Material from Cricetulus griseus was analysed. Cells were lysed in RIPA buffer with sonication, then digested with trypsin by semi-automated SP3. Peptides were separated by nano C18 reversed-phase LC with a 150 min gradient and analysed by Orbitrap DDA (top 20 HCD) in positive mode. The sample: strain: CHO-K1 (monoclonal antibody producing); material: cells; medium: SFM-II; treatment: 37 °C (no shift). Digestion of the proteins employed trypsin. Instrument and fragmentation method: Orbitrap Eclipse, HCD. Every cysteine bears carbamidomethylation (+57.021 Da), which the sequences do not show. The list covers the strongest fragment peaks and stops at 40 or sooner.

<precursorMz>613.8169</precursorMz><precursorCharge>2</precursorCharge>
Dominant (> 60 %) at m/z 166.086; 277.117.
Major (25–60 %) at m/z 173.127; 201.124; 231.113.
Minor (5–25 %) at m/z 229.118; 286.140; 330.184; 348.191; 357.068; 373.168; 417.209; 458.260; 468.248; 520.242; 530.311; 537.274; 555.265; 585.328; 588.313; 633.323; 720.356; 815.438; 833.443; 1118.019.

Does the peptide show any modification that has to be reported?
No, there is none to report.

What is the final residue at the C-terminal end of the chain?
It is phenylalanine (F).

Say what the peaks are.
166.09 is y1 | 201.12 is b2 | 348.19 is b3 | 720.36 is b7 | 833.44 is b8 | 277.12 is y2-H2O | 330.18 is b3-H2O | 417.21 is b4-H2O | 815.44 is b8-H2O | 173.13 is a2 | 229.12 is internal DI | 286.14 is internal LGD

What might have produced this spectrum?
SLFSLGDIVEF, probability 0.99

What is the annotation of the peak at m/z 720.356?
The peak at m/z 720.356 is b7: the first 7 residues (SLFSLGD), charge 1+.

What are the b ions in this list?
b2, b3, b7 and b8.

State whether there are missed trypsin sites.
No missed sites.

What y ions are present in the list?
y1.